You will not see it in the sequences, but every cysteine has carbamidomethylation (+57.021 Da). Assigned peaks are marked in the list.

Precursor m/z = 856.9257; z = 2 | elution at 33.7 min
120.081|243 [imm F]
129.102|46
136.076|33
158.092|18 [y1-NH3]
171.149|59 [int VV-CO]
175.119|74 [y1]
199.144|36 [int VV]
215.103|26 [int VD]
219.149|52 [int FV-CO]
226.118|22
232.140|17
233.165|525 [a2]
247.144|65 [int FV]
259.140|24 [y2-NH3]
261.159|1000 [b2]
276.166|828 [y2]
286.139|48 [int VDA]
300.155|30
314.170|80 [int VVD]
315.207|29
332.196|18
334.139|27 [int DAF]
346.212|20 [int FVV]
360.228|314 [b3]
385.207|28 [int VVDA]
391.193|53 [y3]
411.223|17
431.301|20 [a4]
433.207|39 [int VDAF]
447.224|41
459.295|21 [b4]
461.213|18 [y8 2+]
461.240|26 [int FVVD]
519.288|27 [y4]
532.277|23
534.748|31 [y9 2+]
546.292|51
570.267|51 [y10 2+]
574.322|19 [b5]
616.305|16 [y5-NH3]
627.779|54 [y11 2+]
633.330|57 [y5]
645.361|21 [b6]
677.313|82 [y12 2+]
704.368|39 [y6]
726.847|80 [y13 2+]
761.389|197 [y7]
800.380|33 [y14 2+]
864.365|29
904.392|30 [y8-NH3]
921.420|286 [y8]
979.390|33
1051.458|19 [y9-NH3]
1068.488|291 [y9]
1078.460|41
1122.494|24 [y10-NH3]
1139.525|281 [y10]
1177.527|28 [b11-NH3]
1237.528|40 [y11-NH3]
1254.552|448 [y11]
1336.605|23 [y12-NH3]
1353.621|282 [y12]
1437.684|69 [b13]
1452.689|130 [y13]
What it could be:
* LFVVDAFCGANKDTR [0.99]
Modifications: only the fixed ones | Molecular formula: C75H117N21O23S | Precursor error: +1.0 ppm | Bonds covered: 14 of 14 | Protein: Phosphoenolpyruvate carboxykinase (ATP) (pckA, C7GDF5) | Residues: 111-125 | Measured neutral mass: 1711.837 Da

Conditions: In terms of species, the sample is from Roseburia intestinalis L1-82. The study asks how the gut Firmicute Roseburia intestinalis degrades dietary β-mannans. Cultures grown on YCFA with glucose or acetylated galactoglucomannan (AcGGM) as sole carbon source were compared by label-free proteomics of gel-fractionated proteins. Recorded for this sample: strain: L1-82; genome: PRJNA30005; medium: YCFA with 0.5% glucose; time: mid-exponential phase. The peptides come from proteins digested with trypsin. Fragmentation: HCD; instrument: Q Exactive.